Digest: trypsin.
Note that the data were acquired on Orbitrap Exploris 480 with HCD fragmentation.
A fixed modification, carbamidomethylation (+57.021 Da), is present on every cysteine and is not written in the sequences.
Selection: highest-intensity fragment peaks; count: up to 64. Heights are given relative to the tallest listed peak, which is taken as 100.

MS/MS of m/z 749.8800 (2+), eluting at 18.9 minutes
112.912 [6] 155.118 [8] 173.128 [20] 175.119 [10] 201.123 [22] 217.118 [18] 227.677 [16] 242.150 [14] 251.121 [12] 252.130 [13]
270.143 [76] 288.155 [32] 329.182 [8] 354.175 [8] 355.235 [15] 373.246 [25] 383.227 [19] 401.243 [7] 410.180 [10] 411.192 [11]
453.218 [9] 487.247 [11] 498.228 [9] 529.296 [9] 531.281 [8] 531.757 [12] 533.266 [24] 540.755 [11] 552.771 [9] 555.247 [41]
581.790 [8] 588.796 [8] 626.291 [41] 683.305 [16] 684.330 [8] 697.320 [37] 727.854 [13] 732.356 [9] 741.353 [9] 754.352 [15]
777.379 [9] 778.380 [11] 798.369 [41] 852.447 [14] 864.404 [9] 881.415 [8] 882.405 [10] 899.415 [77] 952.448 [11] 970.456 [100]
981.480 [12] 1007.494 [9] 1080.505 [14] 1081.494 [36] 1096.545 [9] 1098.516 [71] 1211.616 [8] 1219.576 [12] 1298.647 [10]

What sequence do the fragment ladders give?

The precursor sits at m/z 749.8800 with charge 2+, so the neutral mass is 1497.745 Da.

Reading from the C-terminal end, the y series starts at water plus a proton (19.018):
y2 217.118: +198.100 = a gap, perhaps P + T
y3 354.175: +137.057 = H
y4 411.192: +57.017 = G
y5 498.228: +87.036 = S
y6 555.247: +57.019 = G
y7 626.291: +71.044 = A
y8 697.320: +71.029 = A
y9 798.369: +101.049 = T
y10 899.415: +101.046 = T
y11 970.456: +71.041 = A
y12 1098.516: +128.060 = Q
y13 1211.616: +113.100 = L/I
y14 1298.647: +87.031 = S
From the final y ion to the whole peptide (MH+): 200.11 = a gap, perhaps L/I + S, or T + V

Here is the b series, read from the N-terminus and starting from a proton (1.007):
b2 201.123: +200.116 = a gap, perhaps L/I + S, or T + V
b3 288.155: +87.032 = S
b4 401.243: +113.088 = L/I
b5 529.296: +128.053 = Q

Reading, N- to C-terminus: (200.116 Da)SLQATTAAGSGH(198.100 Da) (unresolved stretches are given as masses). Any L could be I.

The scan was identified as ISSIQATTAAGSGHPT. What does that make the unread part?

200.116: IS, 200.116 by calculation
198.100: PT, 198.100 by calculation
Whole peptide: calculated 1497.742 Da, measured 1497.745.

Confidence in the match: almost certain, 99%
Assignments: 173.128 = a2 | 201.123 = b2 | 217.118 = y2 | 242.150 = int(IQ) | 270.143 = b3-H2O | 288.155 = b3 | 329.182 = int(SIQ) | 354.175 = y3 | 373.246 = a4 | 383.227 = b4-H2O | 401.243 = b4 | 411.192 = y4 | 498.228 = y5 | 529.296 = b5 | 540.755 = y12-H2O++ | 555.247 = y6 | 626.291 = y7 | 684.330 = y15-H2O++ | 697.320 = y8 | 741.353 = prec-NH3++ | 798.369 = y9 | 881.415 = y10-H2O | 899.415 = y10 | 952.448 = y11-H2O | 970.456 = y11 | 1080.505 = y12-H2O | 1081.494 = y12-NH3 | 1098.516 = y12 | 1211.616 = y13 | 1298.647 = y14